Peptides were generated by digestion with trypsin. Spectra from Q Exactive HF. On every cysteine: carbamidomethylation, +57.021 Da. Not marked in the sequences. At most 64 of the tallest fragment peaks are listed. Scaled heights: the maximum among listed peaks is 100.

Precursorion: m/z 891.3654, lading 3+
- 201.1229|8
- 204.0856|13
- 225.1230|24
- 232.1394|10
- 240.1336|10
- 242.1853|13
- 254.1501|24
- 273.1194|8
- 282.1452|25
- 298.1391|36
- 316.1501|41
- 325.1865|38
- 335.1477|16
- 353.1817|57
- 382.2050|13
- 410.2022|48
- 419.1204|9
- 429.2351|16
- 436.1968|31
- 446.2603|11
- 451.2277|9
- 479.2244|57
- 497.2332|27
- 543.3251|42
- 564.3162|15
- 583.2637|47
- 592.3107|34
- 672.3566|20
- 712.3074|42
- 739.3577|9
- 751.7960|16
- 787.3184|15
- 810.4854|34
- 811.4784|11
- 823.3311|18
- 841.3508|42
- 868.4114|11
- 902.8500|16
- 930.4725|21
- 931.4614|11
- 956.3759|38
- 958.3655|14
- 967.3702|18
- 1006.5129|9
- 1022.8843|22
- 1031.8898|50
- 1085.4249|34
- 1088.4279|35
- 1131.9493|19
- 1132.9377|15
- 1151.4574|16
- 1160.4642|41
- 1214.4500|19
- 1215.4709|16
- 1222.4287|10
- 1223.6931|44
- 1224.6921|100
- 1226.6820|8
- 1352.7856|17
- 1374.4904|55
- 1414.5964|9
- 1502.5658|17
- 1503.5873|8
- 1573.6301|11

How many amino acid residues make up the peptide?
It contains 23 residues.

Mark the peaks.
335.1477 is y_2, 436.1968 is y_3, 583.2637 is y_4, 712.3074 is y_5, 841.3508 is y_6, 956.3759 is y_7, 1085.4249 is y_8, 1214.4500 is y_9, 1374.4904 is y_10, 751.7960 is y_11 2+, 1573.6301 is y_12, 787.3184 is y_12 2+, 902.8500 is y_14 2+, 967.3702 is y_15 2+, 1031.8898 is y_16 2+, 1088.4279 is y_17 2+, 1131.9493 is y_18 2+, 1160.4642 is y_19 2+, 225.1230 is b_2, 282.1452 is b_3, 353.1817 is b_4, 410.2022 is b_5, 497.2332 is b_6, 739.3577 is b_8, 868.4114 is b_9, 823.3311 is y_6-H2O, 958.3655 is y_15-H2O 2+, 1022.8843 is y_16-H2O 2+, 1151.4574 is y_19-H2O 2+, 1215.4709 is y_21-H2O 2+, 479.2244 is b_6-H2O, 592.3107 is b_7-H2O, 254.1501 is a_3, 325.1865 is a_4, 382.2050 is a_5, 201.1229 is SI internal, 273.1194 is GAGS internal, 419.1204 is EEC internal

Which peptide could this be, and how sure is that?
(pyro)-QLGAGSIEECAAKCEEDEEFTCR
Reliability: confident
Looks chimeric with: DTVIKPLLVEPEGLEK (2+, m/z 890.51): 316.1501 is b_3, 429.2351 is b_4, 446.2603 is y_4, 672.3566 is y_6, 1223.6931 is y_11